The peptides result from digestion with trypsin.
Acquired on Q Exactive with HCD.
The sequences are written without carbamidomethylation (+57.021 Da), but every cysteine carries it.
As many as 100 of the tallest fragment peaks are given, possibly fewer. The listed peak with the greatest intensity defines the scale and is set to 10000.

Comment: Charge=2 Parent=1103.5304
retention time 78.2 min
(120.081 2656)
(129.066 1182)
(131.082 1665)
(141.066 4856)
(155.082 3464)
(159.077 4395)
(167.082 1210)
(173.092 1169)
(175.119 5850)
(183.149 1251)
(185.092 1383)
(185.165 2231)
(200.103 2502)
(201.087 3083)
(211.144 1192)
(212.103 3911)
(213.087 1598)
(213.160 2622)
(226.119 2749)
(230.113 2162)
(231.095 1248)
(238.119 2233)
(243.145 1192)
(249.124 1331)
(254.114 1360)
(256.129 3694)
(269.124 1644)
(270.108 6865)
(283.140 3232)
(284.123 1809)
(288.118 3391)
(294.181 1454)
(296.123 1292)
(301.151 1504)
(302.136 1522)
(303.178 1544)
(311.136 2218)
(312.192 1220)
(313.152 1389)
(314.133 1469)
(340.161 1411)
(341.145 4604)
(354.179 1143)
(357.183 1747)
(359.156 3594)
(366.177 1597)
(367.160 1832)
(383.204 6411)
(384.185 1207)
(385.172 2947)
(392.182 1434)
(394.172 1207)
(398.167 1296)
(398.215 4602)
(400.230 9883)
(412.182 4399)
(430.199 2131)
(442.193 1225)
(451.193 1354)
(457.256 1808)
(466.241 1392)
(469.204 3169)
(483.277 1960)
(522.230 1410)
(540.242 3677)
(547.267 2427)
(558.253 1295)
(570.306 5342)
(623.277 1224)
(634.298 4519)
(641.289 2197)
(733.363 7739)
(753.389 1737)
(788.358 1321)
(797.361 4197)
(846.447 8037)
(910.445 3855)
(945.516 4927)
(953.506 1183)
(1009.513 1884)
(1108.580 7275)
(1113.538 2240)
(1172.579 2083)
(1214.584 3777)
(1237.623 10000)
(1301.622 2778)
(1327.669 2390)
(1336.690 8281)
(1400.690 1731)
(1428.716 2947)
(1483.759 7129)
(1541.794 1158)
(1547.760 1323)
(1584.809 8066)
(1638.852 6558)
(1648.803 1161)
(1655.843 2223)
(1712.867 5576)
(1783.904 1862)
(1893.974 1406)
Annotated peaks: 120.081 -> imm. F, 131.082 -> a2, 141.066 -> b2-H2O, 159.077 -> b2, 175.119 -> y1, 200.103 -> internal-AAG, 212.103 -> internal-GAT-H2O, 230.113 -> internal-GAT, 270.108 -> b3-H2O, 284.123 -> internal-TEA-H2O, 288.118 -> b3, 301.151 -> internal-AGAT, 302.136 -> internal-TEA, 303.178 -> y2, 341.145 -> b4-H2O, 359.156 -> b4, 383.204 -> y3-NH3, 392.182 -> internal-VEY, 400.230 -> y3, 412.182 -> b5-H2O, 469.204 -> b6-H2O, 540.242 -> b7-H2O, 547.267 -> y4, 558.253 -> b7, 634.298 -> y5, 641.289 -> b8-H2O, 733.363 -> y6-CH4SO, 788.358 -> b9-H2O, 797.361 -> y6, 846.447 -> y7-CH4SO, 910.445 -> y7, 945.516 -> y8-CH4SO, 1009.513 -> y8, 1108.580 -> y9-CH4SO, 1172.579 -> y9, 1237.623 -> y10-CH4SO, 1301.622 -> y10, 1336.690 -> y11-CH4SO, 1400.690 -> y11, 1483.759 -> y12-CH4SO, 1547.760 -> y12, 1584.809 -> y13-CH4SO, 1648.803 -> y13, 1655.843 -> y14-CH4SO, 1712.867 -> y15-CH4SO, 1783.904 -> y16-CH4SO
Peptide: GTEAAGATFVEYVLYSM[+15.9949]PQR
Assignment confidence: near certain
Mods: oxidation on M17; Chemical formula: C98H148N24O32S; Monoisotopic mass: 2205.0412 Da; Precursor mass error: +2.3 ppm; Matched intensity: 63%; Cleavages seen: 16 of 19; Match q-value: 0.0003